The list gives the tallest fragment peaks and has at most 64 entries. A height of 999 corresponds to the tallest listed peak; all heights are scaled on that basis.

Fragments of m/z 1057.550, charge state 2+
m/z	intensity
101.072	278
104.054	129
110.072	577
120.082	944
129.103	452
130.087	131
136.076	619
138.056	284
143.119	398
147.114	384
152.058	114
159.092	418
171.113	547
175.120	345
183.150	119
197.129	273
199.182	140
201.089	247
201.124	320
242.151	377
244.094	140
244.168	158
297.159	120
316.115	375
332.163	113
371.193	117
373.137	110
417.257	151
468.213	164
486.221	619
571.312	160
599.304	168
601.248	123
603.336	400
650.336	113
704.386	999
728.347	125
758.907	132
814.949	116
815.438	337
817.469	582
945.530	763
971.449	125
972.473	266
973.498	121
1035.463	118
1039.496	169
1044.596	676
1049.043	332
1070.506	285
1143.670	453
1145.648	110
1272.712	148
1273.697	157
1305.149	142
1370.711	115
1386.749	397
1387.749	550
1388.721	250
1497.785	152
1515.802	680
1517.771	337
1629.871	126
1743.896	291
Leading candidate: GLAEDIENEVVQITWNRK - confident, 99%
PTMs: none
Elemental formula: C92H148N26O31
Calculated monoisotopic mass: 2113.0804 Da
Bonds covered: 15 of 17
Species: Homo sapiens
Observed mass: 2113.085 Da
Fragment ions:
ion	m/z
y_5	704.386
y_7	945.530
y_12	1515.802
y_8	1044.596
b_5	486.221
y_6	817.469
y_11 13C	1387.749
b_2	171.113
y_9	1143.670
y_1-H2O	129.103
W immonium	159.092
y_4	603.336
a_2	143.119
y_11	1386.749
y_1	147.114
b_3	242.151
int. AED	316.115
prec-NH3(2+)	1049.043
y_14	1743.896
b_10	1070.506
Q immonium	101.072
int. AE	201.089
b_6	599.304
b_5-H2O	468.213
a_6	571.312
y_12-H2O	1497.785
y_3	417.257
y_10	1272.712
int. EN	244.094
y_1-NH3	130.087
b_7	728.347
b_9	971.449
b_4	371.193
y_13(2+)	814.949
int. ENE	373.137

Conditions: The material is from Homo sapiens. Sample conditions: material: cells; extract: HLA class I bound peptides (immunoprecipitation); fraction: SCX fraction 3. Fragmented by HCD.